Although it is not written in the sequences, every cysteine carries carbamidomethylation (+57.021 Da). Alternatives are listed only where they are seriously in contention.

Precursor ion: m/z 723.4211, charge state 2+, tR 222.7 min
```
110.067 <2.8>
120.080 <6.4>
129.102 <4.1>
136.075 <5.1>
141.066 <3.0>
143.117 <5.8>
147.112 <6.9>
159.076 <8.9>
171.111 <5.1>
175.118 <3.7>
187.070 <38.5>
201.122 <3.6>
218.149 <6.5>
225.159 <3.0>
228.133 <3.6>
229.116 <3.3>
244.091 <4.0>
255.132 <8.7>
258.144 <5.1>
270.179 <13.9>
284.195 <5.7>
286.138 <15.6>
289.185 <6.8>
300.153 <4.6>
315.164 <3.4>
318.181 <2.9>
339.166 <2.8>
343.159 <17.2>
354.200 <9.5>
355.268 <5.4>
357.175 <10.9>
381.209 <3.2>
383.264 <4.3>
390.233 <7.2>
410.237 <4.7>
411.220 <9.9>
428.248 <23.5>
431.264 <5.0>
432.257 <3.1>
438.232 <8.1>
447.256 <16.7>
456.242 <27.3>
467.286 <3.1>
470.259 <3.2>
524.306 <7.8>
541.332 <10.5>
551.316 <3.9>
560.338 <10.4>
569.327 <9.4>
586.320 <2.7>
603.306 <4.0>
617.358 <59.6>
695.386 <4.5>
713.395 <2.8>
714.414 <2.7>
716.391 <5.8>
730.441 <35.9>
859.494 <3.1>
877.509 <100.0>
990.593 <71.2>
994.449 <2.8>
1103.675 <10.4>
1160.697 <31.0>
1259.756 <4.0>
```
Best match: GEVGLIFLGLGTAAK
Estimated confidence: 0.99
Modified residues: none; Elemental formula: C67H112N16O19; Calculated monoisotopic mass: 1444.8290 Da; Error: -0.9 ppm; Bonds covered: 13 of 14; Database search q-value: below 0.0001; Precursor neutral mass: 1444.828 Da; Order not shown by the fragments: G1-E2
Assignments:
147.112,y1
218.149,y2
289.185,y3
390.233,y4
447.256,y5
560.338,y6
617.358,y7
730.441,y8
877.509,y9
990.593,y10
1103.675,y11
1160.697,y12
1259.756,y13
187.070,b2
286.138,b3
343.159,b4
456.242,b5
569.327,b6
716.391,b7
129.102,y1-18
201.122,y2-17
859.494,y9-18
438.232,b5-18
551.316,b6-18
159.076,a2
258.144,a3
315.164,a4
428.248,a5
541.332,a6
714.414,prec-18^2
143.117,internal GL-28
171.111,internal GL
228.133,internal GLG
229.116,internal EV
270.179,internal VGL
284.195,internal GLI
318.181,internal FLG
383.264,internal VGLI
431.264,internal GLIF
120.080,imm(F)

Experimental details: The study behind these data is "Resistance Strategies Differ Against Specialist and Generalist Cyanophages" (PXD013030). Experimental condition: organism: Synechococcus; treatment: cyanophage infection. Cleavage enzyme: trypsin. Instrument: Q Exactive; fragmentation: HCD.